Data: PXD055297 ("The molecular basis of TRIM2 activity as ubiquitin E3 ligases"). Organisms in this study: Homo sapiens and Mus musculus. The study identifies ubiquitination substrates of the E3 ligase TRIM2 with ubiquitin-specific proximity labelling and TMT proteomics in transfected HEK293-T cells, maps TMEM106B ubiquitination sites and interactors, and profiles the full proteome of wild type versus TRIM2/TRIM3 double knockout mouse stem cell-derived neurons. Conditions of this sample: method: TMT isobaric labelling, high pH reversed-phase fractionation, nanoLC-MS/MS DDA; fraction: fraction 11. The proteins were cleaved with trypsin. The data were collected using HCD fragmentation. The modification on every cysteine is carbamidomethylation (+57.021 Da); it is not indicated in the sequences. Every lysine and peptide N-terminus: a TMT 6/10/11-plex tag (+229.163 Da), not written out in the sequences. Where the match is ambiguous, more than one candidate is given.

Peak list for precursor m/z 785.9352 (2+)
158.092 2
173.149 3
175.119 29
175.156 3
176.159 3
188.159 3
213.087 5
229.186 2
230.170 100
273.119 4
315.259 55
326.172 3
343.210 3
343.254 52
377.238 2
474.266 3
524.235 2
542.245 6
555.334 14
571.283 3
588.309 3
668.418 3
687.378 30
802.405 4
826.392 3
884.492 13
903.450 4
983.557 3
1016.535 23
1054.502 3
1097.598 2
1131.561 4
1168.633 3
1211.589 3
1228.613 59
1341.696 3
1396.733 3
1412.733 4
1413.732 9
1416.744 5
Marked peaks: 230.17 -> whole tag, 1228.61 -> y11+, 315.26 -> a1+, 343.25 -> b1+, 687.38 -> y6+, 175.12 -> y1+, 1016.54 -> y9+, 555.33 -> b3+, 884.49 -> b6+, 542.25 -> internal PDLTD, 213.09 -> internal PD, 903.45 -> y8+, 273.12 -> y2-NH3+, 1131.56 -> y10+, 802.41 -> y7+, 588.31 -> y5+, 668.42 -> b4+, 326.17 -> internal PDL, 983.56 -> b7+, 1211.59 -> y11-NH3+, 1168.63 -> b9+, 474.27 -> y4+, 571.28 -> y5-NH3+, 158.09 -> y1-NH3+, 1097.60 -> b8+
ID: IPDLTDVNAIDR
ID confidence: 99%
PTMs: only the fixed ones | Theoretical neutral mass: 1569.8565 Da | Mass error: -0.4 ppm | Matched intensity: 89% | Backbone bonds with an ion: 10 of 11 | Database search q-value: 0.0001